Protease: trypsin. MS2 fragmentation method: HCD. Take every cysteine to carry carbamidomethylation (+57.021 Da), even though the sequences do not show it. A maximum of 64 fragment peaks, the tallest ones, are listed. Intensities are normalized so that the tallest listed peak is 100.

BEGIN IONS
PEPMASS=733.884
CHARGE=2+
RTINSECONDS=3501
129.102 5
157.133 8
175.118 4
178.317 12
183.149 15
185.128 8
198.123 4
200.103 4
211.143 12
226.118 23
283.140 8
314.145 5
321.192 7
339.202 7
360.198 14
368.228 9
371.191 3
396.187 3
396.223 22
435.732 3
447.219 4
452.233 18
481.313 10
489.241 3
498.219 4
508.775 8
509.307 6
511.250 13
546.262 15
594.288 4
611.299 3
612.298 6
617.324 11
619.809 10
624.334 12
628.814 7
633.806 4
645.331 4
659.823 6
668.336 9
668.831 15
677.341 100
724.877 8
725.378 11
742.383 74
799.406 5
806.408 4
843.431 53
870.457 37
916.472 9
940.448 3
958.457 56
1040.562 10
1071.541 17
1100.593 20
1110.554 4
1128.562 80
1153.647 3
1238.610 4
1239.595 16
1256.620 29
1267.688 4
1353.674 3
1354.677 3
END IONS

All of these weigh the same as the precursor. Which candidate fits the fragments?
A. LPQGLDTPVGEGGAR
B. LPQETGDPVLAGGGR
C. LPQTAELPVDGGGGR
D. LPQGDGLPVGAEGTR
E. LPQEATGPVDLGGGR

Choice A (LPQGLDTPVGEGGAR). The number of matched b and y ions is 20 for A, 8 for B, 8 for C, 11 for D and 8 for E.

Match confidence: 99%
Peak identities:
175.118	y1
183.149	a2
198.123	PQ-CO internal
211.143	b2
226.118	PQ internal
283.140	PQG internal
321.192	b3-H2O
339.202	b3
360.198	y4
368.228	a4
396.223	b4
481.313	a5
489.241	y5
509.307	b5
511.250	PQGLD internal
546.262	y6
612.298	PQGLDT internal
619.809	y13-H2O++
624.334	b6
628.814	y13++
645.331	y7
668.336	y14-H2O++
668.831	y14-NH3++
677.341	y14++
724.877	prec-H2O++
725.378	b7
742.383	y8
843.431	y9
940.448	y10-H2O
958.457	y10
1071.541	y11
1110.554	y12-H2O
1128.562	y12
1238.610	y13-H2O
1239.595	y13-NH3
1256.620	y13
1353.674	y14
1354.677	y14 isotope